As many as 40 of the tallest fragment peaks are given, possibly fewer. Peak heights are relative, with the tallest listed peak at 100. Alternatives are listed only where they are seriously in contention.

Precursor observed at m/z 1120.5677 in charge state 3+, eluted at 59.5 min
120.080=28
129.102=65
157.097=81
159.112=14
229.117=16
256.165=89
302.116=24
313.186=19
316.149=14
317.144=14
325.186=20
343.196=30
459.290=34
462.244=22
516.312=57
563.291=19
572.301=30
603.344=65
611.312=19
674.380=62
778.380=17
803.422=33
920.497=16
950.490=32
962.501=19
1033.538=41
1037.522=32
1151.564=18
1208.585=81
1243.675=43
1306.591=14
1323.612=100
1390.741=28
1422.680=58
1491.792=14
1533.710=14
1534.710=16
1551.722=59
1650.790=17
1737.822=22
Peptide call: [Carbamyl]-LVSQTGPVHAPIFTMSVEVDGNSFEASGPSKK (prob. 90%)
Chemical formula: C147H231N39O49S; Precursor error: +9.2 ppm; Intensity explained: 92%; Source protein: Interleukin enhancer-binding factor 3 (ILF3, Q12906); Organism: Homo sapiens
Ions assigned: F immonium 120.080 | a1 129.102 | b1 157.097 | int VE 229.117 | b2 256.165 | int PSK 313.186 | int SVE 316.149 | int SQT 317.144 | b3-H2O 325.186 | b3 343.196 | y4 459.290 | y5 516.312 | b5 572.301 | y6 603.344 | b6-H2O 611.312 | y7 674.380 | y8 803.422 | y9 950.490 | b9 962.501 | b10 1033.538 | y10 1037.522 | y11 1151.564 | y12 1208.585 | b12 1243.675 | y13-NH3 1306.591 | y13 1323.612 | b13 1390.741 | y14 1422.680 | b14 1491.792 | y15-H2O 1533.710 | y15-H2O isotope 1534.710 | y15 1551.722 | y16 1650.790 | y17 1737.822

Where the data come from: The sample derives from Homo sapiens. Experimental condition: clinical group: histologically normal; time: fetal; material: testis; extract: basic reversed-phase peptide fractionation; method: basic reversed-phase fractionation, LTQ Orbitrap Elite; fraction: 17. Digestion: trypsin. Fragmentation mode: HCD.